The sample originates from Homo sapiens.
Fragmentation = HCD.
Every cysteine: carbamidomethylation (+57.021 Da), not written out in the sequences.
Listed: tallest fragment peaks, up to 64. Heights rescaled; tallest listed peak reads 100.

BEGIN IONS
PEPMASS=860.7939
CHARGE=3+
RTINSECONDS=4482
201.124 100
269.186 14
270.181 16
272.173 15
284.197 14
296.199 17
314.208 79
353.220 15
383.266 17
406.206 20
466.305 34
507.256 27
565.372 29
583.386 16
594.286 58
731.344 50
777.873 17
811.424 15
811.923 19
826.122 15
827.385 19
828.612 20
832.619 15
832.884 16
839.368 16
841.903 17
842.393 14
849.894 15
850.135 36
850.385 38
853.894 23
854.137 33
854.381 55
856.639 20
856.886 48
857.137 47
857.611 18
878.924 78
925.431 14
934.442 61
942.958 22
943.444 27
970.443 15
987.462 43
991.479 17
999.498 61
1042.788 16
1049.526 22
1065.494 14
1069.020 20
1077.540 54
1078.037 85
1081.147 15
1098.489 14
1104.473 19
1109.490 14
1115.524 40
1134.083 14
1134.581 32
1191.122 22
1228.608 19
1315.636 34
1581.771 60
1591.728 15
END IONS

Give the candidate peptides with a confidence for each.
TVLLGVLQGQQQSLQQGAHSTGSSR (confidence 99%)

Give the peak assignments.
406.206 → y_4
507.256 → y_5
594.286 → y_6
731.344 → y_7
987.462 → y_10
1115.524 → y_11
1228.608 → y_12
1315.636 → y_13
878.924 → y_17^2
942.958 → y_18^2
999.498 → y_19^2
1077.540 → y_21^2
1134.083 → y_22^2
201.124 → b_2
314.208 → b_3
583.386 → b_6
970.443 → y_10-17
1098.489 → y_11-17
777.873 → y_15-17^2
841.903 → y_16-17^2
934.442 → y_18-17^2
1069.020 → y_21-17^2
296.199 → b_3-18
466.305 → b_5-18
565.372 → b_6-18
270.181 → LGV internal
284.197 → LLG internal
383.266 → VLLG internal
1078.037 → y_21^2 M+1
1134.581 → y_22^2 M+1

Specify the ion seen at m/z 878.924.
The identity of the m/z 878.924 peak is y_17^2: the last 17 residues (GQQQSLQQGAHSTGSSR), charge 2+.

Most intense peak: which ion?
At m/z 201.124: b_2, corresponding to the first 2 residues (TV), charge 1+.

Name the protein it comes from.
Myb-binding protein 1A (MYBBP1A, Q9BQG0), residues 1106 to 1130.

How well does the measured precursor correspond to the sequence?
From the calculated m/z, 860.7878, an error of +7.1 ppm follows.